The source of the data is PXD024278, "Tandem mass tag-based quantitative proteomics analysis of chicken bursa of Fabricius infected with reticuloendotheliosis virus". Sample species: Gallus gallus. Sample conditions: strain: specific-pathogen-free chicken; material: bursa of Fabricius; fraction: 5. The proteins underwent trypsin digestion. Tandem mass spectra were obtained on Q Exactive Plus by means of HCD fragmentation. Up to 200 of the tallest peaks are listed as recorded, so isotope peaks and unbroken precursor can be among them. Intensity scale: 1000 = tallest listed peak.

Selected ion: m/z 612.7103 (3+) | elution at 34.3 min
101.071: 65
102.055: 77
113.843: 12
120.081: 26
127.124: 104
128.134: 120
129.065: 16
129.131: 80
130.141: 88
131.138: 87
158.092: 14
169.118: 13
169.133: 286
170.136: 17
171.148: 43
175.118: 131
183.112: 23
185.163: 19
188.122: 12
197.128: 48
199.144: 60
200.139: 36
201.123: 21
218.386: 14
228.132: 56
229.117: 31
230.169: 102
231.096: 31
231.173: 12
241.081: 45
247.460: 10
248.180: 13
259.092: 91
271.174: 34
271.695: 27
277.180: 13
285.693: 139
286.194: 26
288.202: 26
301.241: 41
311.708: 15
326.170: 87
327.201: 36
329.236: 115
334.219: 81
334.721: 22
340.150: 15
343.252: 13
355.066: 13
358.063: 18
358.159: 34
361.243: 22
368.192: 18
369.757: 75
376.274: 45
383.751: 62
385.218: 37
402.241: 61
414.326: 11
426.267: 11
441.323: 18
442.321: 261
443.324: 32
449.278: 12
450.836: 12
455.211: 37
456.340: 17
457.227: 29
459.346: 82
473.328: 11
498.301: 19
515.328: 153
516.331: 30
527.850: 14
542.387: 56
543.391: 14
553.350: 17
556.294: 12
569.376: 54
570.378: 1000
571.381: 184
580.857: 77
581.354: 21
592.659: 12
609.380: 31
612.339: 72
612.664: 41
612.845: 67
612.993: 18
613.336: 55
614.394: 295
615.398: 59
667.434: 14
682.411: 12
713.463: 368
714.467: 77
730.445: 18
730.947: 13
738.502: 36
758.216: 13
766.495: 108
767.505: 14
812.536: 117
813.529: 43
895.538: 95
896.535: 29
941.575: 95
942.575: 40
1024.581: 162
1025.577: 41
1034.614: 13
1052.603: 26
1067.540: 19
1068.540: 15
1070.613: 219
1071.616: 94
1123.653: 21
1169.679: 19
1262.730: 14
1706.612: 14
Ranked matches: {"(tmt)-VLQPVEEVVVINLR": 0.99}
Precursor mass error: +0.4 ppm; Explained intensity: 79%; Bonds covered: 13 of 13; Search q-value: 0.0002; From protein: CD166 antigen (ALCAM, P42292); Location: 182-195; Taxon: Gallus gallus
Assignments:
101.071,imm(Q)
102.055,imm(E)
127.124,reporter ion
128.134,reporter ion
129.131,reporter ion
130.141,reporter ion
131.138,reporter ion
158.092,y1-17
169.133,int PV-28
170.136,int PV-28 isotope
171.148,int VV-28
175.118,y1
197.128,int PV
199.144,int VV
200.139,int IN-28
201.123,int VE-28
228.132,int IN
229.117,int VE
230.169,intact tag
231.096,int EE-28
231.173,intact tag isotope
241.081,int EE-18
259.092,int EE
271.174,y2-17
288.202,y2
301.241,a1
326.170,int PVE
327.201,int VIN
329.236,b1
340.150,int VEE-18
358.159,int VEE
385.218,y3-17
402.241,y3
414.326,a2
426.267,int VVIN
442.321,b2
443.324,b2 isotope
455.211,int PVEE
457.227,int VEEV
498.301,y4-17
515.328,y4
516.331,y4 isotope
542.387,a3
543.391,a3 isotope
553.350,b3-17
570.378,b3
571.381,b3 isotope
614.394,y5
615.398,y5 isotope
667.434,b4
713.463,y6
714.467,y6 isotope
738.502,a5
766.495,b5
767.505,b5 isotope
812.536,y7
895.538,b6
896.535,b6 isotope
941.575,y8
942.575,y8 isotope
1024.581,b7
1025.577,b7 isotope
1052.603,y9-18
1070.613,y9
1071.616,y9 isotope
1123.653,b8
1169.679,y10